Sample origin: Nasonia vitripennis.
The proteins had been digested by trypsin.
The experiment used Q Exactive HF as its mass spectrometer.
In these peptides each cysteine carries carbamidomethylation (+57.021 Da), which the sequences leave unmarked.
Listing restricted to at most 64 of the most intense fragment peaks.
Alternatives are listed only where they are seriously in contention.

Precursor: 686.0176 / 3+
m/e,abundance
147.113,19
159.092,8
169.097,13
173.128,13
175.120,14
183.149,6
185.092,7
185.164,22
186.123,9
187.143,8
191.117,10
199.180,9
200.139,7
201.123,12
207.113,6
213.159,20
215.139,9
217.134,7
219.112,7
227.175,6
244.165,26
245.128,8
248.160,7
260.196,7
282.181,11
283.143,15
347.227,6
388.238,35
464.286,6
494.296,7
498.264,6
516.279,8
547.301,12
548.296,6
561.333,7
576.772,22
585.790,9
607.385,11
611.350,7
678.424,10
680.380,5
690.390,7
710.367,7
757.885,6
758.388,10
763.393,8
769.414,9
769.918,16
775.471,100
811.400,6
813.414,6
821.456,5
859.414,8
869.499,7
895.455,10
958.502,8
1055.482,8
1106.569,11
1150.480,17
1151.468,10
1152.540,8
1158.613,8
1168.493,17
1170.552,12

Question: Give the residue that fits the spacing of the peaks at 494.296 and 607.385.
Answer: The step is 113.089; leucine or isoleucine (L/I) has residue mass 113.084 and matches it.

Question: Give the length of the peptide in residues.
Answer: Length: 19 residues.

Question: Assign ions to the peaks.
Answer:
mz,ion
147.113,y1 +K
260.196,y2 +I
347.227,y3 +S
494.296,y4 +F
607.385,y5 +L
678.424,y6 +A
775.471,y7 +P
388.238,y7^2+
186.123,b2 +GK
1168.493,b11
169.097,b2-17
1150.480,b11-18
1151.468,b11-17
282.181,internal-IPA
516.279,internal-PALFS

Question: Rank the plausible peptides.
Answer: GKFQFAGDDDSIPALFSIK, confident

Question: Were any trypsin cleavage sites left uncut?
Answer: 1, located after K2.

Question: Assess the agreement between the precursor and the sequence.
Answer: m/z (calc) = 686.0177; error = -0.2 ppm.

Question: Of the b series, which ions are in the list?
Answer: b2 and b11.

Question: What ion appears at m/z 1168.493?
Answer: At m/z 1168.493: b11, corresponding to the first 11 residues (GKFQFAGDDDS), charge 1+.